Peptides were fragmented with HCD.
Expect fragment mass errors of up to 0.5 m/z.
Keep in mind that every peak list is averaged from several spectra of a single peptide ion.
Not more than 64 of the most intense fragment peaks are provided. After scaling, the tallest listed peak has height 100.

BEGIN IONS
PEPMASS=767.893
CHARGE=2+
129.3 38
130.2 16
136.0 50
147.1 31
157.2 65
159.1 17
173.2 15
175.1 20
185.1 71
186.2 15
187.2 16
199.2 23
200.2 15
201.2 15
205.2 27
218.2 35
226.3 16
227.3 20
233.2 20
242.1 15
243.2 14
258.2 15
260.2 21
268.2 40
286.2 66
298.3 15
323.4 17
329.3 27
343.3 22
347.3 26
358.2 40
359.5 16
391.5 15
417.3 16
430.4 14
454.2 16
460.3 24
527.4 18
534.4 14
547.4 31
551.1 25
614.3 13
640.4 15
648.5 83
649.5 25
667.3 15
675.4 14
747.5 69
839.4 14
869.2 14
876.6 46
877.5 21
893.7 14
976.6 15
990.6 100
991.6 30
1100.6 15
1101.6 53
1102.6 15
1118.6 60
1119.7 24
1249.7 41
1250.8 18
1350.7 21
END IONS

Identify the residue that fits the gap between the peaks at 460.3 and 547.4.
Taking the difference yields 87.1, in agreement with serine (S), residue mass 87.0.

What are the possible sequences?
IATMQNEVTSLEAK - 99%

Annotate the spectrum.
[(147.1, "y1"), (157.2, "a2"), (185.1, "b2"), (201.2, "y2-NH3"), (218.2, "y2"), (258.2, "a3"), (268.2, "b3-H2O"), (286.2, "b3"), (329.3, "y3-H2O"), (347.3, "y3"), (417.3, "b4"), (460.3, "y4"), (527.4, "b5-H2O"), (547.4, "y5"), (648.5, "y6"), (649.5, "y6 M+1"), (747.5, "y7"), (876.6, "y8"), (877.5, "y8 M+1"), (990.6, "y9"), (991.6, "y9 M+1"), (1100.6, "y10-H2O"), (1118.6, "y10"), (1119.7, "y10 M+1"), (1249.7, "y11"), (1250.8, "y11 M+1"), (1350.7, "y12")]

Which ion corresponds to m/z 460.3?
m/z 460.3 is labelled y4, which refers to the last 4 residues (LEAK), charge 1+.

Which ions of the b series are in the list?
b2, b3 and b4.